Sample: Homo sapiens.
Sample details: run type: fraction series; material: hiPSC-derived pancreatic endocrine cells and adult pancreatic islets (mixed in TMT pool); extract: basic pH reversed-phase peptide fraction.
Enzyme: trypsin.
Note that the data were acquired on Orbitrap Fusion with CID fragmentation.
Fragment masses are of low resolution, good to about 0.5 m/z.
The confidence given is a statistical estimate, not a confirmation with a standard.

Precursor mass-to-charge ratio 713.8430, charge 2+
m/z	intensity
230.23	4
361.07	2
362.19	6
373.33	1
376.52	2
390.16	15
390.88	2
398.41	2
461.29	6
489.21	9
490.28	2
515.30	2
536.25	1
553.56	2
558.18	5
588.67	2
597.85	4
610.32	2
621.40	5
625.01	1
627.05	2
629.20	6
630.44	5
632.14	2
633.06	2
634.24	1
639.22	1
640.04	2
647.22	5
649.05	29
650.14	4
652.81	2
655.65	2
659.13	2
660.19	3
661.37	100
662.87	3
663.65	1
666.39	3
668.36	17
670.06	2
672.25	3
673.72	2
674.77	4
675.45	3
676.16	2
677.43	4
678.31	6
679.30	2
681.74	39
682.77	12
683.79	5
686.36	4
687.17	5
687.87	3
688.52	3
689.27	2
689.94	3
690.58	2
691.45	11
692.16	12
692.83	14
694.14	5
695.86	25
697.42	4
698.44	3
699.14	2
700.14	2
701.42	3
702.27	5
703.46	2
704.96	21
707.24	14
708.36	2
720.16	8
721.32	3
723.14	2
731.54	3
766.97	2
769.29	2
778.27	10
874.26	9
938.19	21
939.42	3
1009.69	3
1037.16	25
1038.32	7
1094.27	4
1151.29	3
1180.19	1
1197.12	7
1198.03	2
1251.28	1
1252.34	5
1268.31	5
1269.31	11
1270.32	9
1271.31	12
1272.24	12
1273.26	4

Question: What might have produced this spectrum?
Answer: [TMT6plex]-C[Carbamidomethyl]VC[Carbamidomethyl]APGYGGTR (almost certain)

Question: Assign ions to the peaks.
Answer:
y7 707.24
y8 778.27
y9 938.19
b2 489.21
b3 649.05
b4 720.16
b6 874.26
b8 1094.27
b9 1151.29
b10 1252.34
b4-H2O 702.27
a1 362.19
a4 692.16
y4 or b1 390.16
y10 or b7 1037.16
prec-H2O++ 704.96
b2 iso1 490.28
b3 iso1 650.14
b4-H2O iso1 703.46
y7 iso1 708.36
b4 iso1 721.32

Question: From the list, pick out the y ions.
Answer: y7, y8 and y9.

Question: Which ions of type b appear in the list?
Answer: b2, b3, b4, b6, b8, b9 and b10.

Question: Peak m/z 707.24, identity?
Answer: m/z 707.24, ion y7, the last 7 residues (PGYGGTR), charge 1+.

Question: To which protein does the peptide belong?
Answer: Protein crumbs homolog 2 (CRB2, Q5IJ48), residues 170 to 180.